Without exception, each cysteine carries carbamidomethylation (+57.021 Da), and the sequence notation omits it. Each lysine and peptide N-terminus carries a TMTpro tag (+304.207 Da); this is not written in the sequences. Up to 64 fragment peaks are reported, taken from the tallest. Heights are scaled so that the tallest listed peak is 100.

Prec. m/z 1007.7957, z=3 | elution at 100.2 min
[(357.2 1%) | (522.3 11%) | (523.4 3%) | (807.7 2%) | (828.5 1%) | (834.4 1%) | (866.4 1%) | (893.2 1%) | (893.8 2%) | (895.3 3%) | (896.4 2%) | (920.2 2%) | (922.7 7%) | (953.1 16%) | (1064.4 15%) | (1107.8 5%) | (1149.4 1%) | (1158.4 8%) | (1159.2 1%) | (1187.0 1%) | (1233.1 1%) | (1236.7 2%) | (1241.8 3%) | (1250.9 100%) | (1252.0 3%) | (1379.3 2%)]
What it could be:
1) TQLGDCSGIGDPTHYGYSTGQPCVF | 90%
PTMs: only the fixed ones | Molecular formula: C124[13C]7H194N32[15N]2O44S2 | Monoisotopic mass: 3020.3605 Da | Share of listed intensity explained: 89% | Bond coverage: 8 of 24 | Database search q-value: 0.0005 | Taxon: Mus musculus | Cleavage: one end was not made by the enzyme | Residues whose order the peaks leave open: T1-I9, G10-D11, P12-Y17, G20-Q21, P22-C23
Fragment assignments:
ion	m/z
y4	522.3
y4 iso1	523.4
y14++	807.7
y16++	893.8
y8	895.3
y8 iso1	896.4
b24+++	953.1
b17++	1064.4
b18++	1107.8
b19++	1158.4
b9	1236.7
b21-H2O++	1241.8
b21++	1250.9
b23++	1379.3

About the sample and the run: The sample was taken from Mus musculus. Experimental condition: material: retina; mixed conditions: nine mouse strains at 4, 12 and 18 months, both sexes, plus pooled carrier channel. Peptides were produced with trypsin as the protease. MS/MS on Orbitrap Eclipse, fragmentation by CID. Fragment tolerance: 0.5 m/z.